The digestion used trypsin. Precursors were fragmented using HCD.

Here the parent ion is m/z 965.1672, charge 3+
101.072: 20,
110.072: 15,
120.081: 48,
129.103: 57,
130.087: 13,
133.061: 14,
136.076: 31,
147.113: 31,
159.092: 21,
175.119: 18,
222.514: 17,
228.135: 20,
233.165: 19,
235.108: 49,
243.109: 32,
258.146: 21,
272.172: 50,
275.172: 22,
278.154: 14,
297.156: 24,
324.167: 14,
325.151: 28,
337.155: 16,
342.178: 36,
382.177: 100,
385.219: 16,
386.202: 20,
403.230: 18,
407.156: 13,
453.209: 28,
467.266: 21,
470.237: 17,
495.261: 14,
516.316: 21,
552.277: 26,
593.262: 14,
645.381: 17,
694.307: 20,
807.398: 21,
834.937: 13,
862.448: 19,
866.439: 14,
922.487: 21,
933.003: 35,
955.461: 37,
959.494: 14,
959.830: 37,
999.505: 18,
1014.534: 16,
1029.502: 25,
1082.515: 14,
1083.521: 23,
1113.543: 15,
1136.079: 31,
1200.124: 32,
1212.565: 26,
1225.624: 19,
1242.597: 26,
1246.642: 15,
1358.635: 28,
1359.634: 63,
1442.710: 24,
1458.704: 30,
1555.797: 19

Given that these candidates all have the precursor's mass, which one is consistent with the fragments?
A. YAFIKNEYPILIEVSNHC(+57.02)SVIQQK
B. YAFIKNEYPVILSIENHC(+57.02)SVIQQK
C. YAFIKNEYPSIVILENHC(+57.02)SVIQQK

The peptide is YAFIKNEYPVILSIENHC(+57.02)SVIQQK (B). Count of matched b and y ions: 16 for A, 21 for B and 17 for C.

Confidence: very strong, 99%
Interpreted peaks: 101.07 = imm. Q, 110.07 = imm. H, 120.08 = imm. F, 129.10 = y1-H2O+, 130.09 = y1-NH3+, 136.08 = imm. Y, 147.11 = y1+, 235.11 = b2+, 258.15 = y2-NH3+, 275.17 = y2+, 382.18 = b3+, 385.22 = y3-H2O+, 386.20 = y3-NH3+, 403.23 = y3+, 407.16 = int NEY, 467.27 = a4+, 495.26 = b4+, 516.32 = y4+, 834.94 = y14++, 862.45 = y7+, 866.44 = b7+, 933.00 = y16++, 959.49 = p-NH3+++, 959.83 = p-NH3+++ isotope, 999.51 = y8+, 1014.53 = y17++, 1029.50 = b8+, 1113.54 = y9+, 1136.08 = y19++, 1200.12 = y20++, 1225.62 = b10+, 1242.60 = y10+, 1442.71 = y12+, 1555.80 = y13+
Another precursor seems to contribute: QNVQVFEFQLTAEDMK (2+, m/z 963.97): 243.11 = b2+, 278.15 = y2+, 342.18 = b3+, 470.24 = b4+, 593.26 = y5+, 694.31 = y6+, 807.40 = y7+, 1082.52 = y9+, 1358.64 = y11+